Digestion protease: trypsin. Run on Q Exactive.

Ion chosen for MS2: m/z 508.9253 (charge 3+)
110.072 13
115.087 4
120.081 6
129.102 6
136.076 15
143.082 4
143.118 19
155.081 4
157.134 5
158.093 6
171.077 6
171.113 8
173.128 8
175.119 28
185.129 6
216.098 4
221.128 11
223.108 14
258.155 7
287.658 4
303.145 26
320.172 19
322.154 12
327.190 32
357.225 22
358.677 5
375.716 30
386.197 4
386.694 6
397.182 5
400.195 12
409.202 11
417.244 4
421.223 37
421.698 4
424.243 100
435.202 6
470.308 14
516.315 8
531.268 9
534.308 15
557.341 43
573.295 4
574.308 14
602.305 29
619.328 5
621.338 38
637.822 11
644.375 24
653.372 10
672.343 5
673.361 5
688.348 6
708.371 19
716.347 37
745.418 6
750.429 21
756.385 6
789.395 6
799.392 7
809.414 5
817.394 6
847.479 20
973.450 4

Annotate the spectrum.
175.119 y1 +R; 322.154 y2 +M(ox); 421.223 y3 +V; 534.308 y4 +L; 621.338 y5 +S; 708.371 y6 +S; 809.414 y7 +T; 320.172 b2 +YR; 531.268 b5 +PGG; 602.305 b6 +A; 716.347 b7 +N; 358.677 b7^2; 817.394 b8 +T; 409.202 b8^2; 158.093 y1-17; 258.155 y2-64; 357.225 y3-64; 470.308 y4-64; 557.341 y5-64; 644.375 y6-64; 745.418 y7-64; 672.343 y13-18^2; 303.145 b2-17; 400.195 b3-17; 799.392 b8-18; 973.450 b10-18; 574.308 a6; 688.348 a7; 789.395 a8; 397.182 int PGGAN; 136.076 imm. Y

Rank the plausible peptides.
YRPGGANTSSLVM(ox)R
Estimated confidence: 0.99
Alternatives: none in contention

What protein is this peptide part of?
Fructose-1,6-bisphosphatase (glpX, Q0RCQ6), residues 295 to 308.

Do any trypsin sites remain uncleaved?
Zero.

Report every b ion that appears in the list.
b2, b5, b6, b7 and b8.

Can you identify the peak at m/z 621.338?
Peak m/z 621.338 -> y5: the last 5 residues (SLVMR), charge 1+.